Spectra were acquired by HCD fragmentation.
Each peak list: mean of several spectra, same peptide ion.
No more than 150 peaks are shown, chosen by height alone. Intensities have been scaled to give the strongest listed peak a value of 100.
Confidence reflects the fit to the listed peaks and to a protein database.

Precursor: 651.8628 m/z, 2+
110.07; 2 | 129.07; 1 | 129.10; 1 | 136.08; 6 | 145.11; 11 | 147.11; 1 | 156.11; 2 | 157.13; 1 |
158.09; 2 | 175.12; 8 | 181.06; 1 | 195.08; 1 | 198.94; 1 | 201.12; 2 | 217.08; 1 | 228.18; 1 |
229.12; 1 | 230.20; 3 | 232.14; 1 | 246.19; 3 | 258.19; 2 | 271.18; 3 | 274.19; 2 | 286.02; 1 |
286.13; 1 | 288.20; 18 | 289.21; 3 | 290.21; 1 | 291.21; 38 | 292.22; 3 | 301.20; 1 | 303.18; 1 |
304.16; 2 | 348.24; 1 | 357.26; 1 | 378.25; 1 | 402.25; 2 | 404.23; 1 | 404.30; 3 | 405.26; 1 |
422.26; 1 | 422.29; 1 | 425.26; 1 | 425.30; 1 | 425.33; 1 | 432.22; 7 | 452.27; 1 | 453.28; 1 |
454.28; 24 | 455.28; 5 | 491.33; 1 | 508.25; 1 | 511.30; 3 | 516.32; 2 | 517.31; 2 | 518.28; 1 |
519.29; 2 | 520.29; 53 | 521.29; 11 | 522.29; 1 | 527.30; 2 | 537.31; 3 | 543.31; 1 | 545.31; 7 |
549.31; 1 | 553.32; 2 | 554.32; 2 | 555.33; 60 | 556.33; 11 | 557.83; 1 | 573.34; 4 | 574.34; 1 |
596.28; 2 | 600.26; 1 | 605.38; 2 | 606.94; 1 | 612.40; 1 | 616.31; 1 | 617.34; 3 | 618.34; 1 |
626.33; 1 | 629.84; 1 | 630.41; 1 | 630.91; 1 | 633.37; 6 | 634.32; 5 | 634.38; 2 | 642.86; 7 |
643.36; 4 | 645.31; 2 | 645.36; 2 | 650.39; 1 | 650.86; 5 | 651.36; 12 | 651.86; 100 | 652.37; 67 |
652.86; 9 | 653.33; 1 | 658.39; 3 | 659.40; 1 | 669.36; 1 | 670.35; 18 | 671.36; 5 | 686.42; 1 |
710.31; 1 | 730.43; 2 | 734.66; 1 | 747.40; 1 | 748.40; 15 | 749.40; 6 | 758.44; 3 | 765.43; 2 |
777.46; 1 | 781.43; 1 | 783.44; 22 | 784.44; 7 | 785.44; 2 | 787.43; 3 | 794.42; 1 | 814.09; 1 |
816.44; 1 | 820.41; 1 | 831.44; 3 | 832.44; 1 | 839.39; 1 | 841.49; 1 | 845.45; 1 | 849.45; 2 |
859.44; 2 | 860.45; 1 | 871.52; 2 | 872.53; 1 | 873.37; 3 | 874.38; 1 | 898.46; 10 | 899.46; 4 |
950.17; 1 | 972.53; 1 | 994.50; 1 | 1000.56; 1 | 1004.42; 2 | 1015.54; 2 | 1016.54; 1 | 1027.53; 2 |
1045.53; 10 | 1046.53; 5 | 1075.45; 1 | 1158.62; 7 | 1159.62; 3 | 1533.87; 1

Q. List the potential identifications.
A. [iTRAQ4plex]-LFDLDTYK[iTRAQ4plex] (secure, 99%)

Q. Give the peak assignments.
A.
- Imm-Y, 136.08
- tag ion, 145.11
- int DL-CO, 201.12
- int DT, 217.08
- int DL, 229.12
- a1, 230.20
- b1, 258.19
- y1-NH3, 274.19
- y1, 291.21
- y1 isotope, 292.22
- b2, 405.26
- y2, 454.28
- y2 isotope, 455.28
- b3, 520.29
- b3 isotope, 521.29
- b3 2nd isotope, 522.29
- y3-H2O, 537.31
- y3, 555.33
- y3 isotope, 556.33
- a4, 605.38
- b4, 633.37
- b4 isotope, 634.38
- prec-H2O++, 642.86
- prec-H2O++ isotope, 643.36
- prec++, 651.86
- prec++ isotope, 652.37
- prec++ 2nd isotope, 652.86
- y4, 670.35
- y4 isotope, 671.36
- b5, 748.40
- b5 isotope, 749.40
- y5-H2O, 765.43
- y5, 783.44
- y5 isotope, 784.44
- y5 2nd isotope, 785.44
- b6-H2O, 831.44
- b6-H2O isotope, 832.44
- b6, 849.45
- y6, 898.46
- y6 isotope, 899.46
- b7-H2O, 994.50
- y7-H2O, 1027.53
- y7, 1045.53
- y7 isotope, 1046.53

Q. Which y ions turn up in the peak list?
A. y1, y2, y3, y4, y5, y6 and y7.

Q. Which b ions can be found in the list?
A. b1, b2, b3, b4, b5 and b6.

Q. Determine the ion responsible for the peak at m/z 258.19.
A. The ion b1 accounts for m/z 258.19: the first residue (L), charge 1+.